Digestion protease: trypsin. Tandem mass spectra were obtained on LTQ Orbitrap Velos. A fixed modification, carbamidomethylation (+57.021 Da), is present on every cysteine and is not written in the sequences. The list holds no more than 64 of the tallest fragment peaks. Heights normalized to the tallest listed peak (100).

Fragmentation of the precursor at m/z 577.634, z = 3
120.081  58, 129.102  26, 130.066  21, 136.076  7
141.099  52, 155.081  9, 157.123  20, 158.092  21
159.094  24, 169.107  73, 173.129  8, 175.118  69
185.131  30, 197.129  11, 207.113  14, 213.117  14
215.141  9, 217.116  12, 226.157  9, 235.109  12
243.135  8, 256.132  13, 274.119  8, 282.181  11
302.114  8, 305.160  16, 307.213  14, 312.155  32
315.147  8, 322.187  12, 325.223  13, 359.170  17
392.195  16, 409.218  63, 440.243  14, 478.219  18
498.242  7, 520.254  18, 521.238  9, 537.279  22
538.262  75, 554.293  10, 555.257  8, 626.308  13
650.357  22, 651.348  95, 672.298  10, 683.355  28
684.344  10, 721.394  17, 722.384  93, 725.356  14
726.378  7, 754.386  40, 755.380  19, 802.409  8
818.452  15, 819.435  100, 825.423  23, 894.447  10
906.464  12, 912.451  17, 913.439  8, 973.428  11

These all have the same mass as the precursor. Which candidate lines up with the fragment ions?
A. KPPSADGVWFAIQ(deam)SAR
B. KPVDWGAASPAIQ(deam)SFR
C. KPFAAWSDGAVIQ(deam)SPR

Pick B, KPVDWGAASPAIQ(deam)SFR. Ion matches (b and y): 2 for A, 15 for B and 2 for C.

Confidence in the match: very strong
Peak identities: 175.118 y1+, 322.187 y2+, 409.218 y3+, 538.262 y4+, 651.348 y5+, 722.384 y6+, 819.435 y7+, 906.464 y8+, 226.157 b2+, 325.223 b3+, 440.243 b4+, 683.355 b6+, 754.386 b7+, 825.423 b8+, 912.451 b9+, 158.092 y1-NH3+, 305.160 y2-NH3+, 392.195 y3-NH3+, 520.254 y4-H2O+, 521.238 y4-NH3+, 802.409 y7-NH3+, 307.213 b3-H2O+, 894.447 b9-H2O+, 197.129 int PV, 207.113 int SF-CO, 215.141 int IQ(deam)-CO, 235.109 int SF, 243.135 int IQ(deam), 274.119 int DW-CO, 282.181 int PAI, 302.114 int DW, 312.155 int PVD, 315.147 int WGA, 555.257 int PVDWG, 120.081 imm. F, 159.094 imm. W